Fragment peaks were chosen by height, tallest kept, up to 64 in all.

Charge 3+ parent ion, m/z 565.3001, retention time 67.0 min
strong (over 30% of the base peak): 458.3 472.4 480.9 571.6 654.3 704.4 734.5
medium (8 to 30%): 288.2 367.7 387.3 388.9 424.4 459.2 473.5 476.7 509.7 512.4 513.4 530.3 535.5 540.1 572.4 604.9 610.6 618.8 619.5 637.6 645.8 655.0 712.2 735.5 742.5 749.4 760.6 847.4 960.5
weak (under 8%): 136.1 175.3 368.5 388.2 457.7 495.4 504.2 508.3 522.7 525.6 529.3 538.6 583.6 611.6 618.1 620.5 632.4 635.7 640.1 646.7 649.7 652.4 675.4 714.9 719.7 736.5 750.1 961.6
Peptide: [Carbamidomethyl]-RTSSEDNLYLAVLR (prob. 55%); or RTSSE[Carbamidomethyl]DNLYLAVLR (prob. 5%); or something else (prob. 40%)
Measured neutral mass: 1692.878 Da
Interpreted peaks under the best match:
480.9,b8^2
734.5,y6
458.3,y4
571.6,y5
654.3,b11^2
387.3,y3
618.8,b10^2
735.5,y6+i
847.4,b7
288.2,y2
760.6,b13^2
960.5,b8
424.4,b7^2 or y7^2
459.2,y4+i
136.1,Y immonium
175.3,y1
388.2,y3+i

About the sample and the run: Sample organism: Homo sapiens. Sample conditions: strain: 38HK (HPV38 E6/E7-transformed keratinocytes); material: nuclear protein extract; extract: tandem affinity purification (IgG then calmodulin). The proteins had been digested by trypsin. Spectra were acquired by CID fragmentation; the instrument was LTQ Orbitrap Elite. The fragment scans are low resolution (about ±0.5 m/z).